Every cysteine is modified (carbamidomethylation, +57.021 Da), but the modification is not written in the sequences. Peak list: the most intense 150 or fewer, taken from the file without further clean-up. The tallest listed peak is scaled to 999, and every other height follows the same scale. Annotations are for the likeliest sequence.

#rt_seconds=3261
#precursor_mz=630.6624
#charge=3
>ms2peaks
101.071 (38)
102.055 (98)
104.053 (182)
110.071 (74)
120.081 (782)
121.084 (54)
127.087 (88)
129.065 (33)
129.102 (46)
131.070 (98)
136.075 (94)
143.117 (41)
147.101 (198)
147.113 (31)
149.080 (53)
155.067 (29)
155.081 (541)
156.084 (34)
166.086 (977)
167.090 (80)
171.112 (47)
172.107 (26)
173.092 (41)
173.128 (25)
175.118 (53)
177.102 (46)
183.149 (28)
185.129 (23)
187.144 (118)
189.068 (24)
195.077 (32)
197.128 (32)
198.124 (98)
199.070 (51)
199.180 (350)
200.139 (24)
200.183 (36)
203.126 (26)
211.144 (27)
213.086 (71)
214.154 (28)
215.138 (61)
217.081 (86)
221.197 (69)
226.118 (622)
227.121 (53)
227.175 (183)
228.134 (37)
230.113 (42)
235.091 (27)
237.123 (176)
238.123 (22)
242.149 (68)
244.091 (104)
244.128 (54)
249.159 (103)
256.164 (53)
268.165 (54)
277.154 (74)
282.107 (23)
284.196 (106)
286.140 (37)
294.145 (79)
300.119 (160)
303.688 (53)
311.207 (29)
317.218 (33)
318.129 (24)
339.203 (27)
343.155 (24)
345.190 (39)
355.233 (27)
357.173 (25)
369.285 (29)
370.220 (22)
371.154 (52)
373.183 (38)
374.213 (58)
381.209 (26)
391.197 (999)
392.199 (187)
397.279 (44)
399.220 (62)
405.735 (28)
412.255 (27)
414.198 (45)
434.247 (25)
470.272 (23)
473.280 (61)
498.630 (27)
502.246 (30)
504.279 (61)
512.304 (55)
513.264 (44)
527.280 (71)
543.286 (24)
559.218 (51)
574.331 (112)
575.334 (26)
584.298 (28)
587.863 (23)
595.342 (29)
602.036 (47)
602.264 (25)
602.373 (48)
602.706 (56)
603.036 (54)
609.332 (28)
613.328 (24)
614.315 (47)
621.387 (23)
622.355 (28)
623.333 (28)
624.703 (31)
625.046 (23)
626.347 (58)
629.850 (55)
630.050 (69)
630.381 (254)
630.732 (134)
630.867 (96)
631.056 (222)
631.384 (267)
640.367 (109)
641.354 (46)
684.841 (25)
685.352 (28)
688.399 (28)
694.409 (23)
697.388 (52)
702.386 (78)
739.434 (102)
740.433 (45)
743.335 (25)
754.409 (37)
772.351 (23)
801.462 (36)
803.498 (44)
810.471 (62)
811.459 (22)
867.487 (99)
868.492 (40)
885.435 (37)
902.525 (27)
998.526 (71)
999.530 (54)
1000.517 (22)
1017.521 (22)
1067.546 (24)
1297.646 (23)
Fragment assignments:
101.07,imm(Q)
102.06,imm(E)
104.05,imm(M)
120.08,imm(F)
121.08,imm(F) M+1
127.09,internal PG-CO
129.07,internal AG
143.12,internal IG-CO
155.08,internal PG
156.08,internal PG M+1
166.09,y_1
167.09,y_1 M+1
171.11,internal IG
173.09,internal TA
183.15,internal LP-CO
185.13,internal AL
189.07,internal GM
199.07,internal SE-H2O
199.18,a_2
200.14,internal QV-CO
200.18,a_2 M+1
211.14,internal LP
217.08,internal SE
226.12,internal PGA
227.12,internal PGA M+1
227.18,b_2
228.13,internal QV
237.12,y_2
244.09,internal DQ
268.17,internal LPG
284.20,b_3
286.14,internal GLD
294.15,y_3
300.12,internal SET-H2O
318.13,internal SET
339.20,internal ALPG
357.17,internal LDQ
369.29,a_4
373.18,y_4-H2O
391.20,y_4
392.20,y_4 M+1
397.28,b_4
399.22,internal IGLD
414.20,internal GLDQ
504.28,y_5
512.30,b_5
622.36,b_6-H2O
623.33,b_6-NH3
640.37,b_6
739.43,b_7
740.43,b_7 M+1
810.47,b_8
867.49,b_9
868.49,b_9 M+1
998.53,b_10
999.53,b_10 M+1
1067.55,b_11-H2O
1297.65,b_13-H2O
Best match: IIGLDQVAGMSETALPGAF (0.99)
Mods: none | Formula: C84H136N20O27S | Theoretical neutral mass: 1888.9605 Da | Mass error: +2.6 ppm | Intensity explained: 61% | Bond coverage: 14 of 18 | Protein: Myosin-9 (MYH9, P35579) | Organism: Homo sapiens | Neutral mass: 1888.965 Da | Stretches of unproven order: S11-A14

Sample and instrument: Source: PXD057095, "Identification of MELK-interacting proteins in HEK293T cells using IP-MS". Sample species: Homo sapiens. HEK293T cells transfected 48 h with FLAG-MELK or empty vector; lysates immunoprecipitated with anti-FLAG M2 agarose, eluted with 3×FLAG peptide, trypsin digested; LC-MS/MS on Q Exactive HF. Sample conditions: strain: HEK293T; material: cell lysate; extract: anti-FLAG immunoprecipitate, 3×FLAG peptide eluate; time: 48 h after transfection. Peptides were produced with trypsin as the protease. Acquisition: HCD on Q Exactive HF.